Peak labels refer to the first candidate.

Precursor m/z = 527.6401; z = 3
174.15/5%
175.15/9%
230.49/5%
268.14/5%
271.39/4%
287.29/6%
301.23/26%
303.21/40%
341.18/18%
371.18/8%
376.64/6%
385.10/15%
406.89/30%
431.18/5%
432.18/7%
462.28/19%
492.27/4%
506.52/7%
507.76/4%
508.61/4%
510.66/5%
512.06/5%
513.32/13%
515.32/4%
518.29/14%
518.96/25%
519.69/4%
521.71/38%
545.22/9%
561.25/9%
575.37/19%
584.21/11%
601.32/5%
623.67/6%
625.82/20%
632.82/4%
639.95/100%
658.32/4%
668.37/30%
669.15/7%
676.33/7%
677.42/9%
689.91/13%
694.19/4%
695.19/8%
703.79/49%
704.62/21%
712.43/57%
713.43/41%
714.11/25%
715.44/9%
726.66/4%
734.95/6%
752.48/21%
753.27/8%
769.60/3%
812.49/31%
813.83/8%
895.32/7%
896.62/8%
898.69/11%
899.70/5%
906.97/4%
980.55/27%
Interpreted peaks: y1 at 175.15 | y3 at 303.21 | y4 at 432.18 | y5 at 545.22 | y6 at 658.32 | y7 at 715.44 | y8 at 812.49 | y8++ at 406.89 | y10 at 980.55 | y12++ at 632.82 | b3 at 601.32 | b3++ at 301.23 | b5 at 769.60 | b7++ at 462.28 | b8++ at 518.96 | b9++ at 575.37 | b10++ at 639.95 | b11++ at 668.37 | b12++ at 703.79 | b5-NH3 at 752.48 | b12-H2O++ at 695.19 | prec-H2O+++ at 521.71
Match: (+229.16)-SQRPAPGLLEGAR [0.99]
PTMs: a TMT 6/10/11-plex tag on the N-terminus | Matched intensity: 54% | Protein match: E3 ubiquitin-protein ligase TRIM58 (Trim58, Q5NCC9) | Protein positions: 239-251 | Observed mass: 1579.898 Da | Stretches of unproven order: Q2-R3, P4-A5

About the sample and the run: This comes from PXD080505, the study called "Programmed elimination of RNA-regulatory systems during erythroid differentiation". The study covers Homo sapiens and Mus musculus. Recorded for this sample: material: sorted blood reticulocytes; method: TMT multiplexed, SPS-MS3 with FAIMS; fraction: BPRP fraction 01. The peptides result from digestion with trypsin. The peptide ions were fragmented by CID. MS2 resolution: low (0.5 m/z tolerance).